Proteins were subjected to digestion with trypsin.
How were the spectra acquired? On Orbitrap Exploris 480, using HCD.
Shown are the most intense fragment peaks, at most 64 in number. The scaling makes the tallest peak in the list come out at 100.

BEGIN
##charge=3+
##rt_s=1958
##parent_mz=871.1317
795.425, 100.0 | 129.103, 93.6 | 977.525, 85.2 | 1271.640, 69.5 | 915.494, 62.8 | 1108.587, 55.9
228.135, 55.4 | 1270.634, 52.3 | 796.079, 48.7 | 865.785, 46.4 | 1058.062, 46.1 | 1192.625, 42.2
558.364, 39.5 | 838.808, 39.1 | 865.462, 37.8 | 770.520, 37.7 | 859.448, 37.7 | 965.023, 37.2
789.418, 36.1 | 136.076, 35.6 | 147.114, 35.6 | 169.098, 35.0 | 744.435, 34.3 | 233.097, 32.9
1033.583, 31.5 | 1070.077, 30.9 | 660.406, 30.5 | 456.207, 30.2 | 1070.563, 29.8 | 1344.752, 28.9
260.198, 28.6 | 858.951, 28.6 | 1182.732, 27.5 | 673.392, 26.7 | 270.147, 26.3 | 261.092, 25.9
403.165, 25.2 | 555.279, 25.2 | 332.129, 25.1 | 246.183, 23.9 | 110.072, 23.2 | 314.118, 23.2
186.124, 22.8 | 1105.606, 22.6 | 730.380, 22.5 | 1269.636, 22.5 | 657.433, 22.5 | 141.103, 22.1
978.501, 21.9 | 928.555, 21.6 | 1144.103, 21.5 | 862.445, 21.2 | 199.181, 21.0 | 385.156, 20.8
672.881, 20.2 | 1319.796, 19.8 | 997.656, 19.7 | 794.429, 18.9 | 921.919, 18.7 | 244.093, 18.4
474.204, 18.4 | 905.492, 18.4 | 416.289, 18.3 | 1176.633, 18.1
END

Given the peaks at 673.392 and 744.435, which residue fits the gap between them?
The interval measures 71.043 and matches alanine (A), residue mass 71.037.

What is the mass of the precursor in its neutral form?
Neutral mass = 3 × (m/z − 1.00728) = 2610.373 Da.

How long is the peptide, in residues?
It has 25 residues.

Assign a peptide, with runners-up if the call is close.
LNPATGEVLEENPDFLKAGDAAIVK (98%)

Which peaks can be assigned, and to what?
129.103 (y(1)-H2O+), 147.114 (y(1)+), 228.135 (b(2)+), 244.093 (int(AGD)), 246.183 (y(2)+), 270.147 (int(PAT)), 474.204 (int(NPDF)), 555.279 (int(PATGEV)), 672.881 (y(13)++), 673.392 (y(7)+), 744.435 (y(8)+), 794.429 (y(15)++), 795.425 (y(23)+++), 858.951 (y(16)++), 859.448 (y(16)++ 13C), 865.462 (prec-NH3+++), 915.494 (y(17)++), 965.023 (y(18)++), 1058.062 (y(20)++), 1108.587 (y(21)++), 1144.103 (y(22)++), 1192.625 (y(23)++), 1344.752 (y(13)+)